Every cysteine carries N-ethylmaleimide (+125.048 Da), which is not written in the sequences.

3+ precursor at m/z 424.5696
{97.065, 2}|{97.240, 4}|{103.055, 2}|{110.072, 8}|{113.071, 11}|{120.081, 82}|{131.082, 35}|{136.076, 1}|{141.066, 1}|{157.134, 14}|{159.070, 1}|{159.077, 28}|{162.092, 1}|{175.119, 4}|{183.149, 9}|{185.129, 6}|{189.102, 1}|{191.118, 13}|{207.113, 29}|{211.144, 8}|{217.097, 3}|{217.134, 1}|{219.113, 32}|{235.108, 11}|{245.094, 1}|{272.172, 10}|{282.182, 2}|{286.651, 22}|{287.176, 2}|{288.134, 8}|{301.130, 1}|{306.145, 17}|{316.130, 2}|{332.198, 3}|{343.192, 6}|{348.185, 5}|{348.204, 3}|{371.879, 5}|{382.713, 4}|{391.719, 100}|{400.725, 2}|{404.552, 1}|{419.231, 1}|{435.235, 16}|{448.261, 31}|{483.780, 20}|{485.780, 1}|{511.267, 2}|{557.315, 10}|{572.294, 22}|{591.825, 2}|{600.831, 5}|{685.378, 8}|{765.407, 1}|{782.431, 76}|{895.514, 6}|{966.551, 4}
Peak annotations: 110.072 = imm(H), 120.081 = imm(F), 131.082 = a2, 136.076 = imm(Y), 141.066 = b2-H2O, 157.134 = int(AL-CO), 159.077 = b2, 175.119 = y1, 183.149 = int(LP-CO), 185.129 = int(AL), 191.118 = int(FA-CO), 207.113 = int(SF-CO), 211.144 = int(LP), 217.097 = int(SF-H2O), 219.113 = int(FA), 235.108 = int(SF), 272.172 = y2, 282.182 = int(ALP), 286.651 = y4(2+), 288.134 = b3-H2O, 301.130 = int(HY), 306.145 = b3, 332.198 = int(FAL), 343.192 = y5(2+), 348.204 = int(PLH), 371.879 = y9(3+), 391.719 = y6(2+), 419.231 = b8(2+), 435.235 = y3, 448.261 = y7(2+), 483.780 = y8(2+), 511.267 = int(PLHY), 557.315 = y9(2+), 572.294 = y4, 591.825 = y10-H2O(2+), 600.831 = y10(2+), 685.378 = y5, 765.407 = y6-NH3, 782.431 = y6, 895.514 = y7, 966.551 = y8
Leading candidate: ASFALPLHYPR (0.99)
Chemical formula: C61H90N16O14
Monoisotopic mass: 1270.6822 Da
Mass error: +3.7 ppm
Bonds covered: 10 of 10
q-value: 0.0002
From protein: Protein misato (mst, O01939)
Position in protein: 253-263
Order not shown by the fragments: none

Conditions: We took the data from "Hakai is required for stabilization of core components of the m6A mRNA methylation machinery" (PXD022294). The sample originates from Drosophila melanogaster. The sample: strain: S2R+; material: cells; silac mix: Hakai knockdown (heavy) vs lacZ control knockdown (light), forward. The proteins underwent trypsin digestion. Data were collected with HCD fragmentation on Q Exactive Plus.